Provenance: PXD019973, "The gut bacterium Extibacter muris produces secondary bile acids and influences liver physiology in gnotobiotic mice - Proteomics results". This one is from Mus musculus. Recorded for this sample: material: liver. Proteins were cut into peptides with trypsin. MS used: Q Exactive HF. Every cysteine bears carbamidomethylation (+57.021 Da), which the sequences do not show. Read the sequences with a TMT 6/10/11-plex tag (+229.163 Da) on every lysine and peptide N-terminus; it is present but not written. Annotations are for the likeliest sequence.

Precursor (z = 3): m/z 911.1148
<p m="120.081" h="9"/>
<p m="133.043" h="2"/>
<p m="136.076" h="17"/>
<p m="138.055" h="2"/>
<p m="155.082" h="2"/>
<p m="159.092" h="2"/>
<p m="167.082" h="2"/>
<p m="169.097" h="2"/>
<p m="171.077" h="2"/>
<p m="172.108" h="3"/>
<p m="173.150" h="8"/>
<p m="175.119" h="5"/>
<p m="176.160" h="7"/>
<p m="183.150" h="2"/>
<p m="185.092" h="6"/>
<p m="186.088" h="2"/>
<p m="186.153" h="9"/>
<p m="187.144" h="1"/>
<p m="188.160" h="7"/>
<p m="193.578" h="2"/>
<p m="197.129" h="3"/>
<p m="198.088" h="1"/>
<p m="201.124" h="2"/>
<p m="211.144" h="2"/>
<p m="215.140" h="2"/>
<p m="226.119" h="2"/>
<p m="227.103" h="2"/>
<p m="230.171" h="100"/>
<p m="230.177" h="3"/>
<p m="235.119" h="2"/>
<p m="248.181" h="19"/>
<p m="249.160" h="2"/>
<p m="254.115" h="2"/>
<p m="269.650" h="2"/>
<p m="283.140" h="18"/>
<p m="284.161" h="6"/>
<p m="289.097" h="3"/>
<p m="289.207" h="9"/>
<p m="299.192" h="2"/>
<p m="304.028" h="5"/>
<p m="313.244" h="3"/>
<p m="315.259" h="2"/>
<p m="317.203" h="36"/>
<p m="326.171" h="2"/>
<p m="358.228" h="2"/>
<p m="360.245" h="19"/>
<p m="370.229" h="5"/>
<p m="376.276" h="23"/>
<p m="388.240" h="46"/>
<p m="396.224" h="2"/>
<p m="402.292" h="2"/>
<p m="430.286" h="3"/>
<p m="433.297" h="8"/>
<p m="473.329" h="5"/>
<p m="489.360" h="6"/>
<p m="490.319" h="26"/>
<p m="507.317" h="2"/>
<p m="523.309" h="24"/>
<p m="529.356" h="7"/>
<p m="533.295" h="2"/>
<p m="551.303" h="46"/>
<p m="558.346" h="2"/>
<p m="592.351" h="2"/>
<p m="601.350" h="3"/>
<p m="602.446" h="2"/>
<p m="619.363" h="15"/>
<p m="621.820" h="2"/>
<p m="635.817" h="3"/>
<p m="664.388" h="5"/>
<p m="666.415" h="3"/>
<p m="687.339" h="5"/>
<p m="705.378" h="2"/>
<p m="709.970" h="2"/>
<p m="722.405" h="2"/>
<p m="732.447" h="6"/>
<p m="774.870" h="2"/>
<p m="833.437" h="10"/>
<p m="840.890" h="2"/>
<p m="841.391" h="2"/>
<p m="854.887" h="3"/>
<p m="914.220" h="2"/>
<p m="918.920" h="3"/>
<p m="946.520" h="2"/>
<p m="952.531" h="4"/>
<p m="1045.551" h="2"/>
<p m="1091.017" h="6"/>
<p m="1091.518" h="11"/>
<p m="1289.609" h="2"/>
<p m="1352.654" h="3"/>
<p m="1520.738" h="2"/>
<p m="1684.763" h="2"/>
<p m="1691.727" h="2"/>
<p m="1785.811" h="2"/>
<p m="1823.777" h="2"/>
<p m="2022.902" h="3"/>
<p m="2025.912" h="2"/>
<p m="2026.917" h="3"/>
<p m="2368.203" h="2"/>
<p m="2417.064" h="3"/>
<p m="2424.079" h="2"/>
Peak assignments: nothing assigned
Interpretation: unidentified
Neutral mass: 2730.323 Da